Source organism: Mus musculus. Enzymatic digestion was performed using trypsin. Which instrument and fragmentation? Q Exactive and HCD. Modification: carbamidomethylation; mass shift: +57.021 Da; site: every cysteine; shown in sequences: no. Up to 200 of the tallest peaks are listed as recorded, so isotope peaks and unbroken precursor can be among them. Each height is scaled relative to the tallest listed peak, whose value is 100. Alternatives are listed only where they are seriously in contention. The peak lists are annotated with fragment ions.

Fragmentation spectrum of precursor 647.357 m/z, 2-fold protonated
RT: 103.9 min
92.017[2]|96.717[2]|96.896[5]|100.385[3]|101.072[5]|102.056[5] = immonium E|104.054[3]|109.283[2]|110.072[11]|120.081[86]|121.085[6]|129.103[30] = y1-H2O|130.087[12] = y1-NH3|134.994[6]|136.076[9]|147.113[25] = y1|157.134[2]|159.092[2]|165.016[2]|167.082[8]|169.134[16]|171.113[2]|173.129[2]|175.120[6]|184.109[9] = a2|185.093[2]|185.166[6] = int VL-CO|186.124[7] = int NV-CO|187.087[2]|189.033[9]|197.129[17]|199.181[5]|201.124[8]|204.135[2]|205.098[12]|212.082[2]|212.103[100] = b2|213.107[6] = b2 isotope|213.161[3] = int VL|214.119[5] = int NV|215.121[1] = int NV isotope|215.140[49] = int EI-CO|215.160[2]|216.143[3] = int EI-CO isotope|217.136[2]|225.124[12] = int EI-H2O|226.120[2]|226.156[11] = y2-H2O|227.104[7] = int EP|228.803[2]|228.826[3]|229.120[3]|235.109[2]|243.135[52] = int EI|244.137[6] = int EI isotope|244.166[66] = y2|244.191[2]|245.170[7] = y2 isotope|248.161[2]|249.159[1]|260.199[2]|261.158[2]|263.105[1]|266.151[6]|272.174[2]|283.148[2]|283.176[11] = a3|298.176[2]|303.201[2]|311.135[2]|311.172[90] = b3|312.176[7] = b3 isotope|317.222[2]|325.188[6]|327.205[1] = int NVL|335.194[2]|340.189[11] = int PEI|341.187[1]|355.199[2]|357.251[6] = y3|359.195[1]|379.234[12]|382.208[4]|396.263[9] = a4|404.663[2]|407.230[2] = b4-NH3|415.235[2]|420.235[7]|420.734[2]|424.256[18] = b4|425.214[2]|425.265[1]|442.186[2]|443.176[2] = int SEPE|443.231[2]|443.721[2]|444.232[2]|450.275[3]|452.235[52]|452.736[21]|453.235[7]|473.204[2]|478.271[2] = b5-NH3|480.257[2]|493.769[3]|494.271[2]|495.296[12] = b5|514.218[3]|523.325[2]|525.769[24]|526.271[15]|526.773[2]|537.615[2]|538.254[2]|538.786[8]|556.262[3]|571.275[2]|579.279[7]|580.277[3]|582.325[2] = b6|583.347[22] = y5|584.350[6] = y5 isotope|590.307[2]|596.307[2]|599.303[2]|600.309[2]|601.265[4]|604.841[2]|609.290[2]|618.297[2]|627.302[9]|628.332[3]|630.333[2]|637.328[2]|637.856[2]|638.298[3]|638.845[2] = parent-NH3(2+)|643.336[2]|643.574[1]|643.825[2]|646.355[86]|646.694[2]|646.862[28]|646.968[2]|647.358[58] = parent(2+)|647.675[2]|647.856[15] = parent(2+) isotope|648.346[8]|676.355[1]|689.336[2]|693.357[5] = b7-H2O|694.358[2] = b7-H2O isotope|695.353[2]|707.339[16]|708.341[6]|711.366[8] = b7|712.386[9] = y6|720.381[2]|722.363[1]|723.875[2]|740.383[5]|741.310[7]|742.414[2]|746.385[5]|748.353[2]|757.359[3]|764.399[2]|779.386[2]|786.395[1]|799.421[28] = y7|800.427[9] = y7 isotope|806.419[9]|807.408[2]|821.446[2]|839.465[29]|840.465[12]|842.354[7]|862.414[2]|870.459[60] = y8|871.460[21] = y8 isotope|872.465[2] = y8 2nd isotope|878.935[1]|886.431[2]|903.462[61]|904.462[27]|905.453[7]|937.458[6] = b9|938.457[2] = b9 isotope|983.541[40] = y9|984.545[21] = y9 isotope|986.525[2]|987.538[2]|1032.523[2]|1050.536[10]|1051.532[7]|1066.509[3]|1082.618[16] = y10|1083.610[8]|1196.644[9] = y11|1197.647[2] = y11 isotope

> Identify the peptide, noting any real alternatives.
PNVLASEPEIPK
Confidence: very high, 99%

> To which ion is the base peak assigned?
The identity of the m/z 212.103 peak is b2: the first 2 residues (PN), charge 1+.

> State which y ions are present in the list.
y1, y2, y3, y5, y6, y7, y8, y9, y10 and y11.